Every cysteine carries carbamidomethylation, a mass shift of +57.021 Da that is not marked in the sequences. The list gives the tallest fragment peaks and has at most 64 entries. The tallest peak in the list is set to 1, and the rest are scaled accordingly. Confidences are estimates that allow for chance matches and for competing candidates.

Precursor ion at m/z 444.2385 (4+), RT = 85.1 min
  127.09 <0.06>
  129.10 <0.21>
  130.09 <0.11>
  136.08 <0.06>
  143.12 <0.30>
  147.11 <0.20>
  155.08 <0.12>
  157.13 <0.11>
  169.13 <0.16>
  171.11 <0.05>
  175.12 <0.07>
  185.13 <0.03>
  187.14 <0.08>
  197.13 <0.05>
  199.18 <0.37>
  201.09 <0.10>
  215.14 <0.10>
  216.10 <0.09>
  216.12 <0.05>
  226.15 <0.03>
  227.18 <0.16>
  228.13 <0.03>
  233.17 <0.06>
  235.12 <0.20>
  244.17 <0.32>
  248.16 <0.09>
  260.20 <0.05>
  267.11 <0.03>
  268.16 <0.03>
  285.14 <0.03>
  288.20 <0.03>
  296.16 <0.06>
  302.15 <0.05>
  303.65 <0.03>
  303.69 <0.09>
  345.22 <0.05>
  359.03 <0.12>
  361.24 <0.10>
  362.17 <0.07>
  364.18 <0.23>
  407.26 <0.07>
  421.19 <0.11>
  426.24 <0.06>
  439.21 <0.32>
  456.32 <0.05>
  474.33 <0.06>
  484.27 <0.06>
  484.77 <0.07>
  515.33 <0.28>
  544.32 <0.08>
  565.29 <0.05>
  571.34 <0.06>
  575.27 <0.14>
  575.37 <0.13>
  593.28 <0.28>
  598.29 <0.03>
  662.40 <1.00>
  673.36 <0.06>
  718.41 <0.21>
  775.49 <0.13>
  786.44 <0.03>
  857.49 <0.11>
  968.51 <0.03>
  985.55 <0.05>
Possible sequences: {"HPFGPGPVQALEHFLK": "90%"}
Modified residues: none
Elemental formula: C85H124N22O20
Monoisotopic mass: 1772.9362 Da
Intensity explained: 33%
Backbone bonds with an ion: 11 of 15
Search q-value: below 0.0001
Source protein: Dipeptidase (pepV, Q8DTT4)
Taxon: Streptococcus mutans
Stretches of unproven order: H1-P2, F3-G4, P5-G6, P7-V8
Ions assigned:
  127.09 <0.06> (unassigned)
  129.10 <0.21> (y1-H2O)
  130.09 <0.11> (y1-NH3)
  136.08 <0.06> (unassigned)
  143.12 <0.30> (unassigned)
  147.11 <0.20> (y1)
  155.08 <0.12> (unassigned)
  157.13 <0.11> (unassigned)
  169.13 <0.16> (unassigned)
  171.11 <0.05> (unassigned)
  175.12 <0.07> (unassigned)
  185.13 <0.03> (unassigned)
  187.14 <0.08> (unassigned)
  197.13 <0.05> (unassigned)
  199.18 <0.37> (unassigned)
  201.09 <0.10> (unassigned)
  215.14 <0.10> (unassigned)
  216.10 <0.09> (unassigned)
  216.12 <0.05> (unassigned)
  226.15 <0.03> (unassigned)
  227.18 <0.16> (unassigned)
  228.13 <0.03> (unassigned)
  233.17 <0.06> (unassigned)
  235.12 <0.20> (b2)
  244.17 <0.32> (unassigned)
  248.16 <0.09> (unassigned)
  260.20 <0.05> (y2)
  267.11 <0.03> (unassigned)
  268.16 <0.03> (unassigned)
  285.14 <0.03> (unassigned)
  288.20 <0.03> (unassigned)
  296.16 <0.06> (unassigned)
  302.15 <0.05> (internal PFG)
  303.65 <0.03> (unassigned)
  303.69 <0.09> (unassigned)
  345.22 <0.05> (unassigned)
  359.03 <0.12> (unassigned)
  361.24 <0.10> (unassigned)
  362.17 <0.07> (unassigned)
  364.18 <0.23> (b3-H2O)
  407.26 <0.07> (y3)
  421.19 <0.11> (b4-H2O)
  426.24 <0.06> (unassigned)
  439.21 <0.32> (b4)
  456.32 <0.05> (unassigned)
  474.33 <0.06> (unassigned)
  484.27 <0.06> (y8-H2O^2)
  484.77 <0.07> (y8-NH3^2)
  515.33 <0.28> (unassigned)
  544.32 <0.08> (y4)
  565.29 <0.05> (a6)
  571.34 <0.06> (unassigned)
  575.27 <0.14> (b6-H2O)
  575.37 <0.13> (unassigned)
  593.28 <0.28> (b6)
  598.29 <0.03> (unassigned)
  662.40 <1.00> (unassigned)
  673.36 <0.06> (y5)
  718.41 <0.21> (unassigned)
  775.49 <0.13> (unassigned)
  786.44 <0.03> (y6)
  857.49 <0.11> (y7)
  968.51 <0.03> (y8-NH3)
  985.55 <0.05> (y8)

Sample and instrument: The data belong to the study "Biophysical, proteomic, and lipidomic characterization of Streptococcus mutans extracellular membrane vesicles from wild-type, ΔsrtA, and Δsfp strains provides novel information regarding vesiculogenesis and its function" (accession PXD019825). Organism: Streptococcus mutans serotype C. Enzyme: trypsin. Mass spectrometer: Q Exactive HF.